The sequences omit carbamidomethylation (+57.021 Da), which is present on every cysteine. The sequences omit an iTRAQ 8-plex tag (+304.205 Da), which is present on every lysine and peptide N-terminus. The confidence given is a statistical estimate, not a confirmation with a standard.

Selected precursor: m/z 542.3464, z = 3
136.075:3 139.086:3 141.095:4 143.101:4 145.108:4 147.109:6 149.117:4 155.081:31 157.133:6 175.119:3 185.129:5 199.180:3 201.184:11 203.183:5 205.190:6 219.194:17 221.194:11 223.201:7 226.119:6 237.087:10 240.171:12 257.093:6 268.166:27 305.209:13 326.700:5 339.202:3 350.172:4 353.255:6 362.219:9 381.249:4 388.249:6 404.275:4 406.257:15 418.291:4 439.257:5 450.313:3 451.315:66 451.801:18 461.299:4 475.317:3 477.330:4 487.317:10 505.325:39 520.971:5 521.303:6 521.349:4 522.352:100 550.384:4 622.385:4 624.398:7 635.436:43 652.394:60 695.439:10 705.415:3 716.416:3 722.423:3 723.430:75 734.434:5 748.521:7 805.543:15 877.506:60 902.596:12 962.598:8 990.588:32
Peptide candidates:
1. TVFAPGLLAK (99%)
Mods: only the fixed ones; Error: +0.0 ppm; Explained intensity: 76%; Cleavages seen: 9 of 9; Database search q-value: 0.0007; From protein: Mg-protoporphyrin IX chelatase (PHATRDRAFT_50740, B7FTA2); Position in protein: 220-229; Observed mass: 1624.017 Da; Stretches of unproven order: none
Identified fragments: 155.081 (PG internal), 157.133 (LA-28 internal), 185.129 (LA internal), 226.119 (APG internal), 268.166 (PGL internal), 305.209 (cleaved tag), 339.202 (APGL internal), 381.249 (PGLL internal), 406.257 (b1), 451.315 (y1), 451.801 (y6(2+)), 477.330 (a2), 487.317 (y7(2+)), 505.325 (b2), 522.352 (y2), 624.398 (a3), 635.436 (y3), 652.394 (b3), 695.439 (a4), 705.415 (b4-18), 723.430 (b4), 748.521 (y4), 805.543 (y5), 877.506 (b6), 902.596 (y6), 962.598 (a7), 990.588 (b7)

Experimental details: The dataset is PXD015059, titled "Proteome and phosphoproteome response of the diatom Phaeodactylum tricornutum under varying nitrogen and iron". Species: Phaeodactylum tricornutum. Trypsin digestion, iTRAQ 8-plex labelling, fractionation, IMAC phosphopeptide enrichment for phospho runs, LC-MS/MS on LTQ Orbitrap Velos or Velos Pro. Experimental condition: material: cells. Proteolysis: trypsin. Run on LTQ Orbitrap Velos.